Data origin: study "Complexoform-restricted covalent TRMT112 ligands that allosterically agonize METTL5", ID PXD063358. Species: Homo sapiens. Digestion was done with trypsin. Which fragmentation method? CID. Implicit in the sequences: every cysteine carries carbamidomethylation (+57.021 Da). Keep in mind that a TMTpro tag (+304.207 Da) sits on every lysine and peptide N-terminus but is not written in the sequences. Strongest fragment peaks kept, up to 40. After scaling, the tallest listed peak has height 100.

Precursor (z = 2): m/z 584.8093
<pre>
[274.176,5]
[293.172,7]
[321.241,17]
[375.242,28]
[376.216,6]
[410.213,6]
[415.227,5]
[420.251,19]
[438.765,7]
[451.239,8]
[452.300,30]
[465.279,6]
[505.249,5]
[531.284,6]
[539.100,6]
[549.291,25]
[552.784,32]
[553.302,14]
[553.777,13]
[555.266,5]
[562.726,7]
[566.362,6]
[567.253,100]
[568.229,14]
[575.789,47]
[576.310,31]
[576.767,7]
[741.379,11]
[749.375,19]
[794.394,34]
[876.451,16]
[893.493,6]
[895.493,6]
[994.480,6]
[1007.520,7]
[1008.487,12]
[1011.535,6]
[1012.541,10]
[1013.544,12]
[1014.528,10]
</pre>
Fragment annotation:
375.24: y3
749.38: y7
420.25: b1
794.39: b5
893.49: b6
994.48: b7
575.79: prec-H2O++
576.31: prec-NH3++
Interpretation: DGTTDVTR [45%] / DEASSVTR [15%] / something else [40%]
More than one sequence is compatible with the scan.
Measured neutral mass: 1167.604 Da